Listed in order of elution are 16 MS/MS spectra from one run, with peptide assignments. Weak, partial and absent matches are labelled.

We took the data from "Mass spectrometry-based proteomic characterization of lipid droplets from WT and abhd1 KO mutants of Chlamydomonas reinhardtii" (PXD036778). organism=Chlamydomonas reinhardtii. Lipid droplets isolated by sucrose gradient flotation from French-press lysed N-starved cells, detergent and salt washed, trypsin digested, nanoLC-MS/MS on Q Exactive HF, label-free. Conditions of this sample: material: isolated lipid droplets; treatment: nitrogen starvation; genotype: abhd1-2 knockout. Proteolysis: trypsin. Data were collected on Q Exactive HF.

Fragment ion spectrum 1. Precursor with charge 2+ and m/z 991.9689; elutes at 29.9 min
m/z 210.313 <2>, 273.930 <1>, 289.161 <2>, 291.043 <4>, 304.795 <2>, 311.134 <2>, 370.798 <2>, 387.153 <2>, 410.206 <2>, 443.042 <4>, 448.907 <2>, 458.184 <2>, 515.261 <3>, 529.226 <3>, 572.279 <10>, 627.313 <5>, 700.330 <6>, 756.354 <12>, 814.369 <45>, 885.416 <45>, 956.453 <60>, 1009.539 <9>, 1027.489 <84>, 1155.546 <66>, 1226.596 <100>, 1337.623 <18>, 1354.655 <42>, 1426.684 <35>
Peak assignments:
289.161	y3 +GGR
515.261	y5 +PE
572.279	y6 +G
700.330	y8 +GA
814.369	y10 +GG
885.416	y11 +A
956.453	y12 +A
1027.489	y13 +A
1155.546	y14 +Q
1226.596	y15 +A
1354.655	y16 +Q
756.354	b7
1337.623	y16-NH3
387.153	internal EEQ
458.184	internal AEEQ
Best candidate: VAEEQAQAQAAAGGGAGPEGGR with an M+1 precursor
Posterior probability: 99%
Competing matches: none in contention
Modified residues: none
Backbone bonds with an ion: 11 of 21
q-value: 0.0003
Precursor neutral mass: 1981.923 Da (M+1 peak)

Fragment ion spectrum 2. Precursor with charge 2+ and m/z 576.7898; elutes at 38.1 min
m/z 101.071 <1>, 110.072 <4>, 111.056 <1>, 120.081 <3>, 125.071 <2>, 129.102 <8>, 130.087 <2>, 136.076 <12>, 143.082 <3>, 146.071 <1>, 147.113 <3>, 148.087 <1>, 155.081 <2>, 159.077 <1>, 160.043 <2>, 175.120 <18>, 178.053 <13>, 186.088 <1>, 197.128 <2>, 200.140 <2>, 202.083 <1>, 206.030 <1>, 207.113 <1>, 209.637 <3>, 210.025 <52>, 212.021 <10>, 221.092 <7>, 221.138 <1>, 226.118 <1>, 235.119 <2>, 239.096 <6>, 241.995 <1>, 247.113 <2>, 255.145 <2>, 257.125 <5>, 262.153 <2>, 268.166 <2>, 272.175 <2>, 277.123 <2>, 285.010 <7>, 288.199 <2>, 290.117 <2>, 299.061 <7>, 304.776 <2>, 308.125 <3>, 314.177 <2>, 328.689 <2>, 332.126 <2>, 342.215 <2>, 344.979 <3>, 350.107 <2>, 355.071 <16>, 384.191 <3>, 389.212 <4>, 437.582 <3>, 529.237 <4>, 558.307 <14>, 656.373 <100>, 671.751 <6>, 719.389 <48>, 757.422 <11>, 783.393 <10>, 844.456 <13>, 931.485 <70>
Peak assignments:
175.120	y1 +R
389.212	y3 +VD
656.373	y6 +PGI
328.689	y6++
757.422	y7 +T
844.456	y8 +S
931.485	y9 +S
221.092	b2 +GY
308.125	b3 +S
290.117	b3-H2O
155.081	internal PG
268.166	internal PGI
136.076	Imm-Y
Best candidate: GYSSTPGIVDR with an M+1 precursor
Posterior probability: 99%
Competing matches: none in contention
Modified residues: none
Backbone bonds with an ion: 6 of 10
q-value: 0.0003
Precursor neutral mass: 1151.565 Da (M+1 peak)

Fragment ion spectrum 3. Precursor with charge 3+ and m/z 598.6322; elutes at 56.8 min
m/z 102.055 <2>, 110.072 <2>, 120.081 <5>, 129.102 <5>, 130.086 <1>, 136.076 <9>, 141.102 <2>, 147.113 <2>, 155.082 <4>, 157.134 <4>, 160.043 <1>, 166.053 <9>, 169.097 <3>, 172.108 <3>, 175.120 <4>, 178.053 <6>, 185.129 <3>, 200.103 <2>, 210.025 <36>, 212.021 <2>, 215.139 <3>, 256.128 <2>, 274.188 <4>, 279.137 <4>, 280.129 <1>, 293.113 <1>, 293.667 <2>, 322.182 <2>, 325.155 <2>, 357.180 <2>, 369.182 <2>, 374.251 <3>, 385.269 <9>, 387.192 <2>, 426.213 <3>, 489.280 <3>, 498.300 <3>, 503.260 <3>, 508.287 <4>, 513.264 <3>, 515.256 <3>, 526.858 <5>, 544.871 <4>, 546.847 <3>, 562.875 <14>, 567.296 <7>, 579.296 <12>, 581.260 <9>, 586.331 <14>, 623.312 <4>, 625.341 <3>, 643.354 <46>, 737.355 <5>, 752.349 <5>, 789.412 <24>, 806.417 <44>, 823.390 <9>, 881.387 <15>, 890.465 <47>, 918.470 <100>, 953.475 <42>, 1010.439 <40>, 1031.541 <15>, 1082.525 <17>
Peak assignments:
147.113	y1 +K
374.251	y3 +RA
489.280	y4 +N(deam)
586.331	y5 +P
293.667	y5++
643.354	y6 +G
322.182	y6++
806.417	y7 +Y
953.475	y8 +F
1082.525	y9 +E
200.103	b2 +QA
129.102	y1-H2O
130.086	y1-NH3
280.129	b3-NH3
581.260	b7-H2O
823.390	b9-H2O
172.108	a2
256.128	internal PAS
426.213	internal GPN(deam)R
513.264	internal PASSGI
102.055	Imm-E
120.081	Imm-F
136.076	Imm-Y
Best candidate: QAPASSGIEFYGPN(deam)RAK
Posterior probability: 95%
Competing matches: none in contention
Modified residues: deamidation on N14
Precursor error: +0.2 ppm
Backbone bonds with an ion: 9 of 16
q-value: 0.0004
Precursor neutral mass: 1792.875 Da

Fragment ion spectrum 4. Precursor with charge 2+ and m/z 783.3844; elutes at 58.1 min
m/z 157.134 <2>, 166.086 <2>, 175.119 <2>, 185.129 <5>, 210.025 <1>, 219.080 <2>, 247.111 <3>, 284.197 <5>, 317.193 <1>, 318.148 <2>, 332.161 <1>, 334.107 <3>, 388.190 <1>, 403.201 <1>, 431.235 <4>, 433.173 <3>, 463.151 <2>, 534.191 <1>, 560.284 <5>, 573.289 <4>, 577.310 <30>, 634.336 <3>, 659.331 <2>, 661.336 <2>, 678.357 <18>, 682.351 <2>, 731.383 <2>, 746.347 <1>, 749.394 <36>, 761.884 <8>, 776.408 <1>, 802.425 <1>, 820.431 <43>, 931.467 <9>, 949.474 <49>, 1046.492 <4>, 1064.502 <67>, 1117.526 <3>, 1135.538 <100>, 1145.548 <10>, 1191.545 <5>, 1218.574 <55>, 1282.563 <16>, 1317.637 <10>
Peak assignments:
175.119	y1 +R
317.193	y3 +AA
577.310	y5 +PY
678.357	y6 +T
749.394	y7 +A
820.431	y8 +A
949.474	y9 +E
1064.502	y10 +D
1135.538	y11 +A
1282.563	y12 +M(ox)
185.129	b2 +AL
284.197	b3 +V
431.235	b4 +M(ox)
560.284	y5-NH3
661.336	y6-NH3
731.383	y7-H2O
802.425	y8-H2O
931.467	y9-H2O
1046.492	y10-H2O
1117.526	y11-H2O
1218.574	y12-CH4SO
1317.637	y13-CH4SO
157.134	a2
219.080	internal M(ox)A
247.111	internal VM(ox)
318.148	internal VM(ox)A
332.161	internal PYA
334.107	internal M(ox)AD
403.201	internal PYAA
433.173	internal VM(ox)AD
463.151	internal M(ox)ADE
Best candidate: ALVM(ox)ADEAATPYAAR
Posterior probability: 99%
Competing matches: none in contention
Modified residues: oxidation on M4
Precursor error: -0.8 ppm
Backbone bonds with an ion: 11 of 14
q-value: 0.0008
Precursor neutral mass: 1564.754 Da

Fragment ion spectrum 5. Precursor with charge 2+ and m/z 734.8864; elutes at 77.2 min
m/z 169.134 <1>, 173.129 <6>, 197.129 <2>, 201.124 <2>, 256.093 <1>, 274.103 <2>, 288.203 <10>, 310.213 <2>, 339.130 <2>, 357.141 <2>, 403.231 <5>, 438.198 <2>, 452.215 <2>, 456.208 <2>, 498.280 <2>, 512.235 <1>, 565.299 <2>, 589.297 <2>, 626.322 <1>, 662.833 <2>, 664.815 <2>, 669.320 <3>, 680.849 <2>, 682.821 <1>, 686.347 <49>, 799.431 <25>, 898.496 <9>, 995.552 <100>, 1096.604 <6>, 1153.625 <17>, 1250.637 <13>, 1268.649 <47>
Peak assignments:
288.203	y2 +LR
403.231	y3 +D
589.297	y5 +AD
686.347	y6 +P
799.431	y7 +L
898.496	y8 +V
995.552	y9 +P
498.280	y9++
1096.604	y10 +T
1153.625	y11 +G
1268.649	y12 +N(deam)
201.124	b2 +TV
669.320	y6-NH3
1250.637	y12-H2O
456.208	b5-H2O
173.129	a2
169.134	internal PV-CO
197.129	internal PV
256.093	internal N(deam)GT-H2O
274.103	internal N(deam)GT
310.213	internal PVL
512.235	internal PADDL
Best candidate: TVN(deam)GTPVLPADDLR
Posterior probability: 99%
Competing matches: none in contention
Modified residues: deamidation on N3
Precursor error: +0.9 ppm
Backbone bonds with an ion: 10 of 13
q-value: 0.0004
Precursor neutral mass: 1467.758 Da

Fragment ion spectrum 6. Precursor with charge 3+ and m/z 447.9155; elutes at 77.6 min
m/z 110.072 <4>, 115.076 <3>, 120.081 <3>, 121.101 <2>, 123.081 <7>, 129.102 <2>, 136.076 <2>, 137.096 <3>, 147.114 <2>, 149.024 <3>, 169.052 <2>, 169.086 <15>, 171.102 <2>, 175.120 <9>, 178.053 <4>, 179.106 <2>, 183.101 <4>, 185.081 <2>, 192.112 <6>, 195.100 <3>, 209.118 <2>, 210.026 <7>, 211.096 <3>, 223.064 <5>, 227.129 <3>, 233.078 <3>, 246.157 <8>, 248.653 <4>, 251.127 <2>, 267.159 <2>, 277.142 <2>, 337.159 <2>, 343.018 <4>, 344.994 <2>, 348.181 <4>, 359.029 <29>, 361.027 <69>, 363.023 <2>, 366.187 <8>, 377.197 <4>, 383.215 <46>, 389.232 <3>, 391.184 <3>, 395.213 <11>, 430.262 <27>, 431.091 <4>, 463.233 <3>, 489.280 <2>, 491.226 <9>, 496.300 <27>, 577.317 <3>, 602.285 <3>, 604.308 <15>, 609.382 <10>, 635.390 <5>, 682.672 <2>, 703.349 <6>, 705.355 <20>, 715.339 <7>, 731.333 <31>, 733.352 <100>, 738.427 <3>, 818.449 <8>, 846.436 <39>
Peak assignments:
175.120	y1 +R
246.157	y2 +A
383.215	y3 +H
192.112	y3++
496.300	y4 +I
248.653	y4++
609.382	y5 +L
738.427	y6 +E
491.226	b3 +(ac)-YRE
604.308	b4 +L
733.352	b5 +E
846.436	b6 +L
366.187	y3-NH3
715.339	b5-H2O
463.233	a3
705.355	a5
110.072	Imm-H
136.076	Imm-Y
Best candidate: (ac)-YRELELIHAR
Posterior probability: 85%
Competing matches: none in contention
Modified residues: acetylation on the N-terminus
Precursor error: +3.4 ppm
Backbone bonds with an ion: 7 of 9
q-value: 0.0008
Precursor neutral mass: 1340.725 Da

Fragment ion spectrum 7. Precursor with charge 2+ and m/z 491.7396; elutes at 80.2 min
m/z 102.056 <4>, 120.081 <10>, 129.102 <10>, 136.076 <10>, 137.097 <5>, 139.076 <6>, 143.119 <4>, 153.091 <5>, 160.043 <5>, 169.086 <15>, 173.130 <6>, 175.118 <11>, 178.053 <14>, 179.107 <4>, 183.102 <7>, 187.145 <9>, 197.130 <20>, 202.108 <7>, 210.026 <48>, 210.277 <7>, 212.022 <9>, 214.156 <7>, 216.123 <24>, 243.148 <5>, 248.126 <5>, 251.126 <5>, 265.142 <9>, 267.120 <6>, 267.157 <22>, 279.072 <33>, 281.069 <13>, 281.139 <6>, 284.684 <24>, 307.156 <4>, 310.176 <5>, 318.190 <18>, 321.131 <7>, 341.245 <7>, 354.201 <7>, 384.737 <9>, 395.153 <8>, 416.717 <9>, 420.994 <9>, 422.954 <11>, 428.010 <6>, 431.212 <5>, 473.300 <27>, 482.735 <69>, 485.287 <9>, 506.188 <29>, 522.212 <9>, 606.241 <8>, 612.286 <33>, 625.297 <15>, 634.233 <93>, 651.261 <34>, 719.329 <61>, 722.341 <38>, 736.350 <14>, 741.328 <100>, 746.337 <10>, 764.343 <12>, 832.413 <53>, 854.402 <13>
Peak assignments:
612.286	y5
741.328	y6 +E
522.212	b4
651.261	b5 +E
764.343	b6 +L
634.233	b5-NH3
746.337	b6-H2O
214.156	a2
736.350	a6
482.735	precursor-H2O++
102.056	Imm-E
Best candidate: QLEEELLS + a sodium ion in place of a proton (+21.982 Da) (site open)
Posterior probability: 90%
Competing matches: none in contention
Precursor neutral mass: 981.465 Da

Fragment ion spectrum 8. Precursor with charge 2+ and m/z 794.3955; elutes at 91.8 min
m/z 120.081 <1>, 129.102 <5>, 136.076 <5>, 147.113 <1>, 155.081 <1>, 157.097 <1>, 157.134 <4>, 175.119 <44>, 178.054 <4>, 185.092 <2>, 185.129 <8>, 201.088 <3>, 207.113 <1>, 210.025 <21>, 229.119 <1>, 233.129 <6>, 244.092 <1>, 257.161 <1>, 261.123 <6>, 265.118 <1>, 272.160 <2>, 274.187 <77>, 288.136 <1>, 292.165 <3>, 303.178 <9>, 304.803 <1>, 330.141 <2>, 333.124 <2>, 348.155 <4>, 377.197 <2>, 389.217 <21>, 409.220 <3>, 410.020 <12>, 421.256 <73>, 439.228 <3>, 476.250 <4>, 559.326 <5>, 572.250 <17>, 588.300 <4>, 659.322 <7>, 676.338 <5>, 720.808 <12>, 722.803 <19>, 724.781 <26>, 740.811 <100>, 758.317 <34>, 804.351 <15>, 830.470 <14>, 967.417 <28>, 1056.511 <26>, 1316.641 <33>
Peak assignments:
175.119	y1 +R
274.187	y2 +V
421.256	y3 +F
572.250	y4 +C(triox)
758.317	y6 +GE
1056.511	y9 +KGI
1316.641	y11 +PY
185.129	b2 +LA
272.160	b3 +S
830.470	b8
257.161	y2-NH3
157.134	a2
157.097	internal SP-CO
185.092	internal SP
233.129	internal PY-CO
261.123	internal PY
292.165	internal YK
348.155	internal SPY
389.217	internal PYK
476.250	internal SPYK
559.326	internal PYKGI
120.081	Imm-F
136.076	Imm-Y
Best candidate: LASPYKGIGEC(triox)FVR
Posterior probability: 90%
Competing matches: none in contention
Modified residues: trioxidation on C11
Precursor error: +0.1 ppm
Backbone bonds with an ion: 8 of 13
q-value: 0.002
Precursor neutral mass: 1586.776 Da

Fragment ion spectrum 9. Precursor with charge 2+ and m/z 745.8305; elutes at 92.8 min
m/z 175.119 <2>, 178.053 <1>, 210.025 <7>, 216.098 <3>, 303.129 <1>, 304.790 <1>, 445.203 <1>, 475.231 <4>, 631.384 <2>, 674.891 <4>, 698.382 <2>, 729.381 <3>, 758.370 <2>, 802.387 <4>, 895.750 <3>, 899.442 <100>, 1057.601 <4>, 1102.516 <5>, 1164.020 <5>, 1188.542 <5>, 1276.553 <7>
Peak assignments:
175.119	y1 +R
802.387	y5
899.442	y6 +P
1188.542	y9 +SSD
216.098	b2 +TN
303.129	b3 +S
475.231	y3-NH3
Best candidate: TNSSSDPFYW(diox)VR
Posterior probability: 40%
Competing matches: none in contention
Precursor neutral mass: 1489.646 Da

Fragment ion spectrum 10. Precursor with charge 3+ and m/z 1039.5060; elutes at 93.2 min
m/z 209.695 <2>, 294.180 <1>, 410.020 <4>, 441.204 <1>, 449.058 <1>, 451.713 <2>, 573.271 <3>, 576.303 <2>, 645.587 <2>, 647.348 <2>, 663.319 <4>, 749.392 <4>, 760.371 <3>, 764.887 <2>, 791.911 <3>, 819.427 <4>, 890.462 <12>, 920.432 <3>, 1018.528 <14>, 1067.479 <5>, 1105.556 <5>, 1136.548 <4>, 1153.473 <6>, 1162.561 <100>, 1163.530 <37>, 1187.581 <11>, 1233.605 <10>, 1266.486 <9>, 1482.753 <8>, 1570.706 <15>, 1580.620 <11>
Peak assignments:
576.303	y6
647.348	y7 +A
819.427	y9 +AT
890.462	y10 +A
1018.528	y12 +GA
1105.556	y13 +S
1162.561	y14 +G
1233.605	y15 +A
1570.706	y18 +SSY
920.432	b10
1163.530	b13 +ATA
451.713	b10-H2O++
573.271	b13-H2O++
764.887	b17-NH3++
Best candidate: RGDGSFAGTAATAPLTASSYAGSGAAATASSVAGR with an M+1 precursor
Posterior probability: 90%
Competing matches: none in contention
Modified residues: none
Backbone bonds with an ion: 11 of 34
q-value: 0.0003
Precursor neutral mass: 3115.496 Da (M+1 peak)

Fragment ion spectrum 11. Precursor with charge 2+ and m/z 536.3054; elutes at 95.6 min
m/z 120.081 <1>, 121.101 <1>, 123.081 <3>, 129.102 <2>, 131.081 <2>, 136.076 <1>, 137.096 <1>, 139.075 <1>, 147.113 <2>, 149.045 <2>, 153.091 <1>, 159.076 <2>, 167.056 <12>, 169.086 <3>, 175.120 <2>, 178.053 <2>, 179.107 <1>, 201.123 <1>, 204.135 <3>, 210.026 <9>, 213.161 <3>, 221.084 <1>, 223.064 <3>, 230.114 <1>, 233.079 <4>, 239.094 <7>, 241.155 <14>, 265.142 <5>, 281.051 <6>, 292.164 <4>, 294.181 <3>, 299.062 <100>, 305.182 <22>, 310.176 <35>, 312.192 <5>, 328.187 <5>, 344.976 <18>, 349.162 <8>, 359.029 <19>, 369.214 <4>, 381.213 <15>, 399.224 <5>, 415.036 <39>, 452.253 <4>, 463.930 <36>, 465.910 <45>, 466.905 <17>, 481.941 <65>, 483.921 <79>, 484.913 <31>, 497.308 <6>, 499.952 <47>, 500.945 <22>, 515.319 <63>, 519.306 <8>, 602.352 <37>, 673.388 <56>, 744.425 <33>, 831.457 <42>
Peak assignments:
147.113	y1 +K
204.135	y2 +G
305.182	y3 +T
515.319	y5 +PL
602.352	y6 +S
673.388	y7 +A
744.425	y8 +A
831.457	y9 +S
241.155	b2 +(fo)-VL
328.187	b3 +S
399.224	b4 +A
129.102	y1-H2O
497.308	y5-H2O
310.176	b3-H2O
381.213	b4-H2O
452.253	b5-H2O
213.161	a2
230.114	internal SAA
294.181	internal PLT-H2O
312.192	internal PLT
369.214	internal ASPL
Best candidate: (fo)-VLSAASPLTGK
Posterior probability: 85%
Competing matches: none in contention
Modified residues: formylation on the N-terminus
Precursor error: -0.9 ppm
Backbone bonds with an ion: 8 of 10
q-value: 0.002
Precursor neutral mass: 1070.596 Da

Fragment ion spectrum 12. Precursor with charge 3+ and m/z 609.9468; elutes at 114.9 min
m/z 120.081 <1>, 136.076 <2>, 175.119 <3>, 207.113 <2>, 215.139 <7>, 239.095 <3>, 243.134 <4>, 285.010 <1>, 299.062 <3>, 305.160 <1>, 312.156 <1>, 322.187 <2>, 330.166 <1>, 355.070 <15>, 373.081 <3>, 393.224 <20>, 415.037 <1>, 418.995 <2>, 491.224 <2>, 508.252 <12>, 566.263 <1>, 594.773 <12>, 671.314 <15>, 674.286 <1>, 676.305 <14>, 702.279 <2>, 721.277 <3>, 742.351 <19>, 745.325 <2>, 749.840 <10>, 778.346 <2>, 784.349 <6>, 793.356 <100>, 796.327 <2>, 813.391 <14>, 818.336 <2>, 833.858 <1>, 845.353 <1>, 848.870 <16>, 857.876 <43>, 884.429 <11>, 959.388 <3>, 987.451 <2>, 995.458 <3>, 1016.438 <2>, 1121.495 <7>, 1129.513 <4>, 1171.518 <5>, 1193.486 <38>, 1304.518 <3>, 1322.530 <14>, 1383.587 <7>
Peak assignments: no ion series assigned
Best candidate: no peptide assigned
Precursor neutral mass: 1826.819 Da

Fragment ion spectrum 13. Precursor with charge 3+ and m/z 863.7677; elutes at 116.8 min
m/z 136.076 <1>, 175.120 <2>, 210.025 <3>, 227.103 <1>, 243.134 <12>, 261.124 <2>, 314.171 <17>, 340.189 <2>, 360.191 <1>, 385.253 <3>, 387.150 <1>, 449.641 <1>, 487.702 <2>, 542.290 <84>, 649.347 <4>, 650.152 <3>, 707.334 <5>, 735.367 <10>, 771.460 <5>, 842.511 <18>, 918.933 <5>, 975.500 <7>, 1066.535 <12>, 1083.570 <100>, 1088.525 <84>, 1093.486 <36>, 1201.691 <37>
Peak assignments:
175.120	y1 +R
1083.570	y9
542.290	y9++
735.367	y13++
918.933	y16++ +GYF
975.500	y17++ +L
1088.525	y19++ +PE
243.134	b2 +LE
314.171	b3 +A
1066.535	y9-NH3
227.103	internal PE
340.189	internal PEL
387.150	internal PSSD
136.076	Imm-Y
Best candidate: LEAVPELGYFPSSDPPRGEVC(cam)IR with an M+1 precursor
Posterior probability: 90%
Competing matches: none in contention
Modified residues: carbamidomethylation on C21
Backbone bonds with an ion: 8 of 22
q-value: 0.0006
Precursor neutral mass: 2588.281 Da (M+1 peak)

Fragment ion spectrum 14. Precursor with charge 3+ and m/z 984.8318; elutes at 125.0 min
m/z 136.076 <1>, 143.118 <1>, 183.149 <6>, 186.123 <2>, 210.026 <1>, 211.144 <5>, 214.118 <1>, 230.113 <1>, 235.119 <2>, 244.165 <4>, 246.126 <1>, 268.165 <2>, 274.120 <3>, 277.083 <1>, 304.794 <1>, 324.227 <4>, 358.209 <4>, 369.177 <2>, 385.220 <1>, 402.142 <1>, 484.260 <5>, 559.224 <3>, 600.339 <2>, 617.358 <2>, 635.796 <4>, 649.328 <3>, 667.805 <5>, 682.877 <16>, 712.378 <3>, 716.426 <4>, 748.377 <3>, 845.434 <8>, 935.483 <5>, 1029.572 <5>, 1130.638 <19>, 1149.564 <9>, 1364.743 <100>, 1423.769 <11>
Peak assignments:
617.358	y5
716.426	y6 +V
1130.638	y10
1364.743	y12 +PH
682.877	y12++
1149.564	y21++
268.165	b3 +AVP
600.339	y5-NH3
143.118	a2
183.149	internal PI-CO
211.144	internal PI
230.113	internal QT
235.119	internal PH
246.126	internal LC(cam)-CO
274.120	internal LC(cam)
324.227	internal PIL
484.260	internal PILC(cam)
649.328	internal PHTEAI
Best candidate: AVPILC(cam)LDEATAAM(ox)DPHTEAIVQQTIK with an M+1 precursor
Posterior probability: 90%
Competing matches: none in contention
Modified residues: carbamidomethylation on C6 and oxidation on M14
Backbone bonds with an ion: 6 of 26
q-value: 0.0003
Precursor neutral mass: 2951.474 Da (M+1 peak)

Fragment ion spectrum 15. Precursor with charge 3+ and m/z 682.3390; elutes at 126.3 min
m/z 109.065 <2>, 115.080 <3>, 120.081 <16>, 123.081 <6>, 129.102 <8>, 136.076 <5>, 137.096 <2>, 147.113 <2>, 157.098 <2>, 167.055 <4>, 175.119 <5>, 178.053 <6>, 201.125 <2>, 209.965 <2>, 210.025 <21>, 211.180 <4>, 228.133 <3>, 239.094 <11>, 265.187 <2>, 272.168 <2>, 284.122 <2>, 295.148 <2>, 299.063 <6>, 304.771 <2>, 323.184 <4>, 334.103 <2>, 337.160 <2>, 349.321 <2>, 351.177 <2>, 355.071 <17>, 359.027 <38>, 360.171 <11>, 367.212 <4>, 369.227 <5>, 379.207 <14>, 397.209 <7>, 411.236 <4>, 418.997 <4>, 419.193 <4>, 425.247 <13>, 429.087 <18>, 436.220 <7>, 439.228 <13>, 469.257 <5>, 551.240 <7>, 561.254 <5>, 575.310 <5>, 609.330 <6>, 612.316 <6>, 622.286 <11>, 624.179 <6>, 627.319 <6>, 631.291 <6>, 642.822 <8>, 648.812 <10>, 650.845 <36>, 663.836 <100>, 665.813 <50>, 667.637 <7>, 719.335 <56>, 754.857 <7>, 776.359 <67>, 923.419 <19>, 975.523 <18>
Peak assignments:
147.113	y1 +K
436.220	y3 +W(diox)A
551.240	y4 +D
622.286	y5 +A
719.335	y6 +P
360.171	y6++
776.359	y7 +G
923.419	y8 +F
975.523	b9
663.836	b12++ +FFG
129.102	y1-H2O
201.125	y2-NH3
419.193	y3-NH3
284.122	internal PAD
334.103	internal DW(diox)
397.209	internal PGLE
120.081	Imm-F
136.076	Imm-Y
Best candidate: SKLSYPGLEFFGPADW(diox)AK
Posterior probability: 35%
Competing matches: none in contention
Precursor neutral mass: 2043.995 Da

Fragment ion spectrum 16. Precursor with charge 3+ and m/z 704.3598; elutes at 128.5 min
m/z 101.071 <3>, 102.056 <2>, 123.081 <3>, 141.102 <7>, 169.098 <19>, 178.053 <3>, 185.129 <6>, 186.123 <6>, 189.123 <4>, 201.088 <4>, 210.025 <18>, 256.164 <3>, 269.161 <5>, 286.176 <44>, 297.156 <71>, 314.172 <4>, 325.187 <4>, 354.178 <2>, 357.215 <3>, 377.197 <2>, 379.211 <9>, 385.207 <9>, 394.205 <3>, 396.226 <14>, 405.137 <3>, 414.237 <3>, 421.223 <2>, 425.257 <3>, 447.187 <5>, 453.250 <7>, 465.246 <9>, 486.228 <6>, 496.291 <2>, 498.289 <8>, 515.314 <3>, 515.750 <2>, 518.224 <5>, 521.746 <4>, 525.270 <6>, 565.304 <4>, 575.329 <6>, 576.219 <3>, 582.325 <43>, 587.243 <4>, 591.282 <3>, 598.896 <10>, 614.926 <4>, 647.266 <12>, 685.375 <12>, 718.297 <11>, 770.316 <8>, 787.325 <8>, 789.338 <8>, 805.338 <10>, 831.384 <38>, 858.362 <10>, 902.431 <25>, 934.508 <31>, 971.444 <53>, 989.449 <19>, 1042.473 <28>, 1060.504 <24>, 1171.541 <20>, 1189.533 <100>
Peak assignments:
189.123	y2 +AV
286.176	y3 +P
414.237	y4 +Q
582.325	y6 +PA
185.129	b2 +LA
256.164	b3 +A
385.207	b4 +E
498.289	b5 +L
831.384	b7 +W(diox)D
902.431	b8 +A
989.449	b9 +S
1060.504	b10 +A
1189.533	b11 +E
396.226	y4-H2O
565.304	y6-NH3
971.444	b9-H2O
1042.473	b10-H2O
1171.541	b11-H2O
357.215	a4
141.102	internal PA-CO
169.098	internal PA
201.088	internal AE
297.156	internal PAQ
314.172	internal AEL
325.187	internal AGVP
394.205	internal PAQP
447.187	internal LW(diox)D
465.246	internal PAQPA
518.224	internal LW(diox)DA
101.071	Imm-Q
102.056	Imm-E
Best candidate: LAAELW(diox)DASAEIAGVPAQPAV
Posterior probability: 85%
Competing matches: none in contention
Modified residues: dioxidation on W6
Precursor error: -0.3 ppm
Backbone bonds with an ion: 13 of 20
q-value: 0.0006
Precursor neutral mass: 2110.058 Da